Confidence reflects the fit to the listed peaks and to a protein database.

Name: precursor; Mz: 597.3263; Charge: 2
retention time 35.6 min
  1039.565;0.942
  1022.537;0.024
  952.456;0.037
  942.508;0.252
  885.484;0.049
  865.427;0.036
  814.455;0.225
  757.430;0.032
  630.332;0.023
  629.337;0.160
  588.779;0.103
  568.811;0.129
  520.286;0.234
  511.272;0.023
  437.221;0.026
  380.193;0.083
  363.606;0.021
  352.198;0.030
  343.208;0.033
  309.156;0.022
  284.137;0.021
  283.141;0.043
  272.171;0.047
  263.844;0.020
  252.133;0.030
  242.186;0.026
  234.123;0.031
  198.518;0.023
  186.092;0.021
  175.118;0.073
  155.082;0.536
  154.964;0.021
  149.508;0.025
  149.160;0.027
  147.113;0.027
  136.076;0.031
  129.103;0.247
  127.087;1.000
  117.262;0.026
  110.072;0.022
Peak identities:
mz,ion
175.12,y1 +R
272.17,y2 +P
343.21,y3 +A
629.34,y6 +GTQ
757.43,y7 +K
814.46,y8 +G
885.48,y9 +A
942.51,y10 +G
1039.57,y11 +P
520.29,y11^2
568.81,y12^2 +P
155.08,b2 +GP
252.13,b3 +P
309.16,b4 +G
380.19,b5 +A
437.22,b6 +G
1022.54,y11-NH3
511.27,y11-H2O^2
234.12,b3-H2O
127.09,a2
352.20,a5
283.14,int PGAG
Assignment: GPPGAGKGTQAPR [0.99]
Modified residues: none
Formula: C50H84N18O16
Theoretical neutral mass: 1192.6313 Da
Explained intensity: 84%
Cleavages seen: 10 of 12
Protein: Adenylate kinase 2, mitochondrial (AK2, P54819)
Protein positions: 22-34
Species: Homo sapiens
Termini: one end was not made by the enzyme
Order taken from the database: G8-Q10

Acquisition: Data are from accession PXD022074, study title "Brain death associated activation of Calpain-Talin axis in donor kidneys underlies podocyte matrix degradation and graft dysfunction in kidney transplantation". Sample origin: Homo sapiens. Recorded for this sample: run type: fraction series; material: kidney cortex biopsy, pooled; fraction: gel slice 18. Proteins were subjected to digestion with trypsin. Acquisition instrument: Q Exactive HF.